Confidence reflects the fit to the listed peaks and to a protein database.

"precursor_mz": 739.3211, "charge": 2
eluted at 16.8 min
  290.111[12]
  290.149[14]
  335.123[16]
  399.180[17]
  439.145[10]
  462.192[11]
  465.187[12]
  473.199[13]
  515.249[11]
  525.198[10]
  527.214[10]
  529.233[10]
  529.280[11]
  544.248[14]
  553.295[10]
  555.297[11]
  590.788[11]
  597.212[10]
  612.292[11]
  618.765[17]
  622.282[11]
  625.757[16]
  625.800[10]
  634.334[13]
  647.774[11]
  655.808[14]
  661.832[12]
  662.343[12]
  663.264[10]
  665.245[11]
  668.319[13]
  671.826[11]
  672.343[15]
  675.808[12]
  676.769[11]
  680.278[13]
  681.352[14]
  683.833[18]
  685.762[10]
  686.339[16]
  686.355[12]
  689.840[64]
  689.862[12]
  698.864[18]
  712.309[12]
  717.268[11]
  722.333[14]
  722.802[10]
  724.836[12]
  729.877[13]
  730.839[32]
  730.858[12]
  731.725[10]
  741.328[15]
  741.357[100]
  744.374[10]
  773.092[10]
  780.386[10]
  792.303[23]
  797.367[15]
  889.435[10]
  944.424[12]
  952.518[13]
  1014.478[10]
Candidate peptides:
1) EKEEVAEEAQSGGD (high, 90%)
Molecular formula: C58H92N16O29; Monoisotopic mass: 1476.6216 Da; Precursor mass error: +4.1 ppm; Matched intensity: 10%; Bond coverage: 4 of 13; From protein: Gamma-synuclein (SNCG, O76070); Measured neutral mass: 1476.628 Da
Matched peaks: 335.123 [y4], 663.264 [y7], 792.303 [y8], 686.339 [b6], 944.424 [b8], 797.367 [b7-H2O]

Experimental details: Species: Homo sapiens. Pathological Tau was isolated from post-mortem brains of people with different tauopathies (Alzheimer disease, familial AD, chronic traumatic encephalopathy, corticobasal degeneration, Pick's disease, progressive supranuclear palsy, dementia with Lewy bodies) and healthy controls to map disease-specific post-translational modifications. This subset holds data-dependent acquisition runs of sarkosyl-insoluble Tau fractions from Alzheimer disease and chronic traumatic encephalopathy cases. Experimental condition: material: cerebral cortex; clinical group: chronic traumatic encephalopathy; extract: sarkosyl-insoluble fraction. The protease used was trypsin. The instrument used was timsTOF Pro.